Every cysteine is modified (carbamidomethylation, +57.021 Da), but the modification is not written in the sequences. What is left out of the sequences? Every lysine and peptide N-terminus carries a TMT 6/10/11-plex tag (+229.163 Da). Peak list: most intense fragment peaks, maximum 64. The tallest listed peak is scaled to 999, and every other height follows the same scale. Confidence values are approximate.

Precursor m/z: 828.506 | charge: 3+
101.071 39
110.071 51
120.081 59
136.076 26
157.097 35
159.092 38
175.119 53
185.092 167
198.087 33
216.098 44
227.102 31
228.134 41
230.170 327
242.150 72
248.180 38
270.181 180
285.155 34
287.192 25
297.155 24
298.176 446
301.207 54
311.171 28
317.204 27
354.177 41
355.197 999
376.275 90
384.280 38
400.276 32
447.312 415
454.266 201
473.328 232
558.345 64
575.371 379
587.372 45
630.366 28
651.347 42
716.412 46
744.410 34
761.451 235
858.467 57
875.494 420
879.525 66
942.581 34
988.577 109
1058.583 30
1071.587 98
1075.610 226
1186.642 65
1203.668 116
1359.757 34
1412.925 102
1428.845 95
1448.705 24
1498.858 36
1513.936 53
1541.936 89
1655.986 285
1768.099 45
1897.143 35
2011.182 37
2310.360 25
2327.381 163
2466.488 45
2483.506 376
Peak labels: cleaved tag (230.170), b1 (287.192), y1 (376.275), b2 (400.276), y2 (473.328), y3 (587.372), b4 (630.366), y4 (716.412), b5 (744.410), y6 (942.581), b8 (1071.587), y8 (1412.925), b9 (1428.845), a10 (1513.936), b10 (1541.936), b12 (1768.099), b13 (1897.143), b14 (2011.182), precursor (2483.506)
Best hit: GITENVLDKILIENPK (prob. 90%)
Mods: only the fixed ones; Monoisotopic mass: 2482.4979 Da; Intensity explained: 24%; Bond coverage: 11 of 15; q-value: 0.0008; Measured neutral mass: 2482.496 Da

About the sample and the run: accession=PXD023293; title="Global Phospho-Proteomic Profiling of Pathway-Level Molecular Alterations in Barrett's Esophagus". The sample analysed here came from Homo sapiens. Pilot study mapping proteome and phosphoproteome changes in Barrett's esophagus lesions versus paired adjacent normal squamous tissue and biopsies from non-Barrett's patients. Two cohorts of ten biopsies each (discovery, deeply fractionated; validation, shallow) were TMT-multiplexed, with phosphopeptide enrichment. Sample conditions: material: esophageal biopsy; multiplexed: Barrett's esophagus, paired adjacent normal and non-Barrett's control biopsies. Peptides were produced with trypsin as the protease. Data were collected on Q Exactive HF-X. Charge deconvolution was applied to those fragments whose charge was readable.